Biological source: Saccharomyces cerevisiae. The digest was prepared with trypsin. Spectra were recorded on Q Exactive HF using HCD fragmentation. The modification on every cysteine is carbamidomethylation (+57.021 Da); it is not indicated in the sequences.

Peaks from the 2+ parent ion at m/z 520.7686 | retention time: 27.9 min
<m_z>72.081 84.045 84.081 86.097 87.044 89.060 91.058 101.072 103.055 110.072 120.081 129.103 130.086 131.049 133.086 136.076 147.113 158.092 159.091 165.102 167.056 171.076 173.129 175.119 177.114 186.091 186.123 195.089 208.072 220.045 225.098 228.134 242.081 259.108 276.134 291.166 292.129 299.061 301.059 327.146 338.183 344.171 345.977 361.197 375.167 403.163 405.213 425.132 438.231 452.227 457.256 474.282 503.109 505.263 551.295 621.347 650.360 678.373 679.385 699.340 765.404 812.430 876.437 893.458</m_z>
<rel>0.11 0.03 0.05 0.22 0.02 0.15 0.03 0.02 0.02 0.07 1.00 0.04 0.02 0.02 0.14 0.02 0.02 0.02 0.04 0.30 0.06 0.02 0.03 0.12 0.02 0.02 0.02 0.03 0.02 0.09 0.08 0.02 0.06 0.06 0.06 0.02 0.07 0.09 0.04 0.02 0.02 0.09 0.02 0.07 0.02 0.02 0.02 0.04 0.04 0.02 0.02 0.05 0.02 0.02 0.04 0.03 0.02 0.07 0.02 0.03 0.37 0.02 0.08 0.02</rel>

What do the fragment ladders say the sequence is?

At charge 2+, a precursor m/z of 520.7686 gives a neutral mass of 1039.523 Da.

The y-ion series, read from the C-terminus, with a start of 19.018 (water plus a proton):
y1 175.119: +156.101 = R
y2 361.197: +186.078 = W
y3 474.282: +113.085 = L/I
y4 621.347: +147.065 = F
y5 678.373: +57.026 = G
y6 765.404: +87.031 = S
y7 893.458: +128.054 = Q
Step from the final y ion to the whole peptide (MH+): 147.07 = F

With a calculated mass of 1039.524 Da, FQSGFIWR is the matched peptide. Telling L from I takes more than these masses.

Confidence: firm
Matched peaks: {"84.045": "immonium Q-NH3", "86.097": "immonium L/I", "101.072": "immonium Q", "120.081": "immonium F", "158.092": "y1-NH3", "159.091": "immonium W", "175.119": "y1", "259.108": "b2-NH3", "276.134": "b2", "292.129": "int SGF", "344.171": "y2-NH3", "361.197": "y2", "403.163": "b4-NH3", "405.213": "int SGFI", "438.231": "y7-H2O(2+)", "457.256": "y3-NH3", "474.282": "y3", "621.347": "y4", "678.373": "y5", "765.404": "y6", "876.437": "y7-NH3", "893.458": "y7"}